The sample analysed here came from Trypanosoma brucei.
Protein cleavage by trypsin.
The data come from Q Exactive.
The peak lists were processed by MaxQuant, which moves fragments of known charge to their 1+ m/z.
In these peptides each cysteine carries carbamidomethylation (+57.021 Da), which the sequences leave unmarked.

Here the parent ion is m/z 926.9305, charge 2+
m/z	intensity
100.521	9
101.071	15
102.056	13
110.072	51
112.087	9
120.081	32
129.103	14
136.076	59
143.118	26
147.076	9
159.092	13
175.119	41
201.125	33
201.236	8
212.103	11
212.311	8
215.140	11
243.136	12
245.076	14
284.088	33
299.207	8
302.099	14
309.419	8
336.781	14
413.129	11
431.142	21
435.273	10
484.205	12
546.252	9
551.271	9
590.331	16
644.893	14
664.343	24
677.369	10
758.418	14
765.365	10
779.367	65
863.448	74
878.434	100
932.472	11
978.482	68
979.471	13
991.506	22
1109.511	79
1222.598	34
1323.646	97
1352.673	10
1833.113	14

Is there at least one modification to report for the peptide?
No, there is none to report.

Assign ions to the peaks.
a1 102.056
R-NH3 immonium 112.087
F immonium 120.081
W immonium 159.092
y1 175.119
VT internal 201.125
TL internal 215.140
DE internal 245.076
b3-H2O 284.088
b3 302.099
b4-H2O 413.129
b4 431.142
y3 435.273
y9-H2O++ 546.252
y6 677.369
y7 863.448
y8 978.482
y9 1109.511
y10 1222.598
y11 1323.646

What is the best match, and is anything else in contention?
EGDEVTLMDWGNAFIR
P(correct): 0.99